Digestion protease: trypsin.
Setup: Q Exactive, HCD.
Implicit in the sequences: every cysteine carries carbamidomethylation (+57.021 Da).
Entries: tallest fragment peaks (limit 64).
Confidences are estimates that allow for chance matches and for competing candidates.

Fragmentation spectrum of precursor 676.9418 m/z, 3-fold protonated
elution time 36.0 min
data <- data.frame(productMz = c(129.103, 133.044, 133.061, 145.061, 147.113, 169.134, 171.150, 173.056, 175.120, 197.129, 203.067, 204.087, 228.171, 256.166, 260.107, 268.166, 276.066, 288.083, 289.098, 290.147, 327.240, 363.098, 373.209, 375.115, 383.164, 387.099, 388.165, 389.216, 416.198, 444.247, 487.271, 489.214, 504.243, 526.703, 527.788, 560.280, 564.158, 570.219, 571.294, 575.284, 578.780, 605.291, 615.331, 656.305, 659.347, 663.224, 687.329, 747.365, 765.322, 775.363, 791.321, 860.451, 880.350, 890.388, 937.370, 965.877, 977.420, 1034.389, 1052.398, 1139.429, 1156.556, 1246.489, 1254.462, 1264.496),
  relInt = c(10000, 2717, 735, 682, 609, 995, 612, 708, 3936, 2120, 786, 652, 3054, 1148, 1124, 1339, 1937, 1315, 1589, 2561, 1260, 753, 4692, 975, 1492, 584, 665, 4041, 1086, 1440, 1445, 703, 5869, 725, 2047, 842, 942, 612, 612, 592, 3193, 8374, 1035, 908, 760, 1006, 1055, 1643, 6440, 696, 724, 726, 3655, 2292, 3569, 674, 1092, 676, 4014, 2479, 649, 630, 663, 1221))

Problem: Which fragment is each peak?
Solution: 133.04 [imm(C(cam))], 145.06 [internal N[Deamidated]G-CO], 173.06 [internal N[Deamidated]G], 175.12 [y1], 203.07 [internal DS], 228.17 [b2], 260.11 [internal VC], 276.07 [internal CD], 288.08 [internal N[Deamidated]GD], 289.10 [internal CQ], 290.15 [y2], 327.24 [b3], 363.10 [internal CDS], 375.12 [internal DSN[Deamidated]G], 383.16 [y6 2+], 388.17 [internal VCQ], 389.22 [y3], 487.27 [b4], 489.21 [b8 2+], 504.24 [y4], 526.70 [y9 2+], 564.16 [internal CQCD], 570.22 [y10 2+], 605.29 [y5], 615.33 [b5], 747.37 [a6], 765.32 [y6], 775.36 [b6], 880.35 [y7], 890.39 [b7], 937.37 [y8], 977.42 [b8], 1034.39 [y9-H2O], 1052.40 [y9], 1139.43 [y10], 1246.49 [b11-H2O], 1254.46 [y11], 1264.50 [b11]

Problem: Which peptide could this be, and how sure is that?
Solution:
- VKVCQCDSN[Deamidated]GDCTDVDR (confident, 98%)

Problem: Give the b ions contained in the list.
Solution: b2, b3, b4, b5, b6, b7, b8 and b11.

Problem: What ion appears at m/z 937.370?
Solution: m/z 937.370 is identified as y8, representing the last 8 residues (GDCTDVDR), charge 1+.

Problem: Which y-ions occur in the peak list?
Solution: y1, y2, y3, y4, y5, y6, y7, y8, y9, y10 and y11.